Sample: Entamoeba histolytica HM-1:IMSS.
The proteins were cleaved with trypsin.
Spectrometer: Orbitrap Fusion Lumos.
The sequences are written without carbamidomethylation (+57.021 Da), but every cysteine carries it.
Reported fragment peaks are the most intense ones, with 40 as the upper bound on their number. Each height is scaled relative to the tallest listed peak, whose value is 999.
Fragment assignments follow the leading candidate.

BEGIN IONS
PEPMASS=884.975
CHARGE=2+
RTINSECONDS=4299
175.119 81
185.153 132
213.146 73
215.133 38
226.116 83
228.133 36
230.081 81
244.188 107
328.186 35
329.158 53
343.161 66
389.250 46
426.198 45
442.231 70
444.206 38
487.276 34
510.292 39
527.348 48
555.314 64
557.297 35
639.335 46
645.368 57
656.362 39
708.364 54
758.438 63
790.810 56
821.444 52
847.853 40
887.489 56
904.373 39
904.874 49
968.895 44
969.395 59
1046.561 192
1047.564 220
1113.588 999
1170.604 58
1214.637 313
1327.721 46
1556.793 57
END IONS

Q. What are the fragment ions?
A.
  175.119 y(1)+ +R
  645.368 y(6)+
  887.489 y(8)+ +EL
  1113.588 y(10)+ +PE
  557.297 y(10)++
  1214.637 y(11)+ +T
  1327.721 y(12)+ +L
  1556.793 y(14)+ +DN
  328.186 b(3)+ +LVD
  442.231 b(4)+ +N
  555.314 b(5)+ +L
  656.362 b(6)+ +T
  639.335 b(6)-NH3+
  228.133 int(NL)
  343.161 int(DNL)
  444.206 int(DNLT)

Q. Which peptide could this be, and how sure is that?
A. LVDNLTPEELSAAIQR (prob. 99%)

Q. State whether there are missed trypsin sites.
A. It has none.